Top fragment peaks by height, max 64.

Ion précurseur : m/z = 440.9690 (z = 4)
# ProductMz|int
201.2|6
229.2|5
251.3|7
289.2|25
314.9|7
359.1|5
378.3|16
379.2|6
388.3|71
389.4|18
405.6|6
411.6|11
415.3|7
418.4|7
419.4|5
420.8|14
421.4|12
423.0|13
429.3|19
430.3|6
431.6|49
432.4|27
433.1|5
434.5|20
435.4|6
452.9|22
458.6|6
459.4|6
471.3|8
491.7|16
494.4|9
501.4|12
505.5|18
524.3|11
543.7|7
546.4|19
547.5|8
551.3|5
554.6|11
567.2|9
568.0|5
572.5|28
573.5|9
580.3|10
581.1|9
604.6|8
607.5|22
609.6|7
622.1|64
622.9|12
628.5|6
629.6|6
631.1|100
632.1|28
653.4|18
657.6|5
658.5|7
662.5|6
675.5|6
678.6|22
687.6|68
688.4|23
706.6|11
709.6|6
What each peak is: 289.2 is y2, 388.3 is y3, 501.4 is y4, 494.4 is y8++, 572.5 is y10++, 471.3 is b4, 580.3 is b10++, 631.1 is b11++, 687.6 is b12++, 622.1 is b11-H2O++, 389.4 is y3 M+1
Call: HM[Oxidation]EGFGVHTFTLVNR
Confidence: probable, 95%
Modified residues: oxidation on M2; Chemical formula: C78H117N23O22S; Error: +0.3 ppm; Cleavages seen: 7 of 14; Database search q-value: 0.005; Order not shown by the fragments: H1-G4, G6-V7, H8-F10, N14-R15

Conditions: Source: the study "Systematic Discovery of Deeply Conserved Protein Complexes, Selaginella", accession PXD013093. The material is from Selaginella moellendorffii. Experimental condition: run type: fraction series; material: green tissue; extract: native protein extract, size exclusion chromatography; fraction: SEC fraction 05. The peptides result from digestion with trypsin. The mass spectrometer was Orbitrap Fusion Lumos. MS2 resolution: low (0.5 m/z tolerance).